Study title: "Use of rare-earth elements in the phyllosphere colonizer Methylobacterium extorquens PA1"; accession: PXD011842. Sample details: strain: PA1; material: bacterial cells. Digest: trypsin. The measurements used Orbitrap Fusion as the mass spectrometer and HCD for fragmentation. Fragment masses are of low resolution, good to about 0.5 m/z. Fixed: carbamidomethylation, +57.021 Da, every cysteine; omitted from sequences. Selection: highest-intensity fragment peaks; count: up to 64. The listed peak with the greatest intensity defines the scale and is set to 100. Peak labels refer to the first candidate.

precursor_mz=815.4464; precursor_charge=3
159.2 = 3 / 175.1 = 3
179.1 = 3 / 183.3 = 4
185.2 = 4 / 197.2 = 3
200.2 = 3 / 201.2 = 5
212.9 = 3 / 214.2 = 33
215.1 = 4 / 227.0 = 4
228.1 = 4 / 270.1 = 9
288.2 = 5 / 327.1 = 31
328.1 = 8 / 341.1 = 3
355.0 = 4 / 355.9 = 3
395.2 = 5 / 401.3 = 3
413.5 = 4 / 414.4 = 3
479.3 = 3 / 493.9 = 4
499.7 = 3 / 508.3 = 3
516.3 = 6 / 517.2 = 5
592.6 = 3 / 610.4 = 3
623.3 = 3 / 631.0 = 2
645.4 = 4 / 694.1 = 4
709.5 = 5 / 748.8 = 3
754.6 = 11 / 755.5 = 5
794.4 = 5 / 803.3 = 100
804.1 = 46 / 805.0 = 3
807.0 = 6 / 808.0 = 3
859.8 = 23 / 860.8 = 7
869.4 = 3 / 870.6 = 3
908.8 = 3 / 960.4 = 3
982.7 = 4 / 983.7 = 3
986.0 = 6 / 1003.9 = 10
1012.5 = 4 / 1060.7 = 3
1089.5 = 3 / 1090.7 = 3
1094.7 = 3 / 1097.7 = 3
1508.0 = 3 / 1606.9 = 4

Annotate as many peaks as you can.
* 175.1 = y1 +R
* 288.2 = y2 +L
* 516.3 = y4 +PM
* 645.4 = y5 +E
* 869.4 = y7 +SH
* 1097.7 = y9 +DL
* 754.6 = y13^2+
* 803.3 = y14^2+ +P
* 859.8 = y15^2+ +L
* 214.2 = b2 +VN
* 327.1 = b3 +L
* 270.1 = y2-18
* 401.3 = y3-18
* 197.2 = b2-17
* 610.4 = b6-18
* 709.5 = b7-18

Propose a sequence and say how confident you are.
VNLISTVLPPAELDLSHEPMLR (0.99)

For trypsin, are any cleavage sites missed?
Zero.